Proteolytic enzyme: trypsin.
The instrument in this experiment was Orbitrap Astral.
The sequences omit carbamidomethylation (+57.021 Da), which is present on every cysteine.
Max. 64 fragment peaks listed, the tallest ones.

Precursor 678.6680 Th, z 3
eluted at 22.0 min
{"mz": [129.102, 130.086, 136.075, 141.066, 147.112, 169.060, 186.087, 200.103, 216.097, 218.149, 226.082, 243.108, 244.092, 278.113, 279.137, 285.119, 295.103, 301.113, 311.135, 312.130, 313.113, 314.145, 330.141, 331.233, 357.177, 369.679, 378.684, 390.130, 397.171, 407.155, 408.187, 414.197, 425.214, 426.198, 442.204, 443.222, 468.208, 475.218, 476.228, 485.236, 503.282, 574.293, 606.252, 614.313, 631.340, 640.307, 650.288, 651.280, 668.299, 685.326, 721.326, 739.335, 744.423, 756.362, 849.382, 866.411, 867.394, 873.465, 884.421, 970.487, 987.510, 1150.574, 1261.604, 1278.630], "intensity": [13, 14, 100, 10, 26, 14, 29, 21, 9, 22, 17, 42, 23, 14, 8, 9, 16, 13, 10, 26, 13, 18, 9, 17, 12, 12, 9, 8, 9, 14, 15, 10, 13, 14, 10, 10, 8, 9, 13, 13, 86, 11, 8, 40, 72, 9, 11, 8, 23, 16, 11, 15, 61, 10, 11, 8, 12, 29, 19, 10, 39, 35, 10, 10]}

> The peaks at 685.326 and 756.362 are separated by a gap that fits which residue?
The gap is 71.036, which matches alanine (A), residue mass 71.037.

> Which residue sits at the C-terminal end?
Residue: lysine (K).

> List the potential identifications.
ANGSINQAQYNELQGDLAK
Conf.: secure

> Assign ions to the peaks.
y1-H2O+ (129.10); y1-NH3+ (130.09); Y immonium (136.08); y1+ (147.11); b2-NH3+ (169.06); b2+ (186.09); int(QA) (200.10); int(NE-CO) (216.10); y2+ (218.15); b3-NH3+ (226.08); b3+ (243.11); int(NE) (244.09); int(YN) (278.11); int(QGD) (301.11); b4-H2O+ (312.13); b4-NH3+ (313.11); int(NQA) (314.15); b4+ (330.14); y3+ (331.23); int(NEL) (357.18); int(YNE) (407.16); int(LQGD) (414.20); b5-H2O+ (425.21); b5-NH3+ (426.20); int(NQAQ) (442.20); b5+ (443.22); int(NELQ) (485.24); y5+ (503.28); y6-NH3+ (614.31); y6+ (631.34); b7-NH3+ (668.30); b7+ (685.33); b8-NH3+ (739.34); y7+ (744.42); b8+ (756.36); b9-H2O+ (866.41); b9-NH3+ (867.39); y8+ (873.47); b9+ (884.42); y9-NH3+ (970.49); y9+ (987.51); y10+ (1150.57); y11-NH3+ (1261.60); y11+ (1278.63)

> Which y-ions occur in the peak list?
y1, y2, y3, y5, y6, y7, y8, y9, y10 and y11.